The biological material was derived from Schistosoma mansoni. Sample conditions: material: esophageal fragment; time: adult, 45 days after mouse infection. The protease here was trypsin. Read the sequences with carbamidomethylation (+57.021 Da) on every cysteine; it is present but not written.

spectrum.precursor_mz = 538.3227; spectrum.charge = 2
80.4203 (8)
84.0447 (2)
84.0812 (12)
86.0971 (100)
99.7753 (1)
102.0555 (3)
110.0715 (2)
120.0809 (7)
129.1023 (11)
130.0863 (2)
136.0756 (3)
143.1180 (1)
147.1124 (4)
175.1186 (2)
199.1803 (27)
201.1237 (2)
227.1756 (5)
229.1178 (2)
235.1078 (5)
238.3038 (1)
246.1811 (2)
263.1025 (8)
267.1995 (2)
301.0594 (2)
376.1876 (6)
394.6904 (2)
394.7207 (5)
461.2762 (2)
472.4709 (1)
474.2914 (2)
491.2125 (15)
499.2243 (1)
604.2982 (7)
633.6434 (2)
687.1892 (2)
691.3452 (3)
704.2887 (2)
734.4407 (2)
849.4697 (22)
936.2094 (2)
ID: IIDFIDIVK
Conf.: secure, 99%
Competing matches: none in contention
Monoisotopic mass: 1074.6325 Da | Matched intensity: 81% | Bonds covered: 5 of 8 | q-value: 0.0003 | Measured neutral mass: 1074.631 Da
What each peak is:
80.4203 (8) n/a
84.0447 (2) n/a
84.0812 (12) imm K-NH3
86.0971 (100) imm L/I
99.7753 (1) n/a
102.0555 (3) n/a
110.0715 (2) n/a
120.0809 (7) imm F
129.1023 (11) y1-H2O
130.0863 (2) y1-NH3
136.0756 (3) n/a
143.1180 (1) n/a
147.1124 (4) y1
175.1186 (2) n/a
199.1803 (27) a2
201.1237 (2) int(ID-CO)
227.1756 (5) b2
229.1178 (2) int(ID)
235.1078 (5) int(DF-CO)
238.3038 (1) n/a
246.1811 (2) y2
263.1025 (8) int(DF)
267.1995 (2) n/a
301.0594 (2) n/a
376.1876 (6) int(IDF)
394.6904 (2) n/a
394.7207 (5) n/a
461.2762 (2) n/a
472.4709 (1) n/a
474.2914 (2) y4
491.2125 (15) int(DFID)
499.2243 (1) n/a
604.2982 (7) n/a
633.6434 (2) n/a
687.1892 (2) n/a
691.3452 (3) n/a
704.2887 (2) n/a
734.4407 (2) y6
849.4697 (22) y7
936.2094 (2) n/a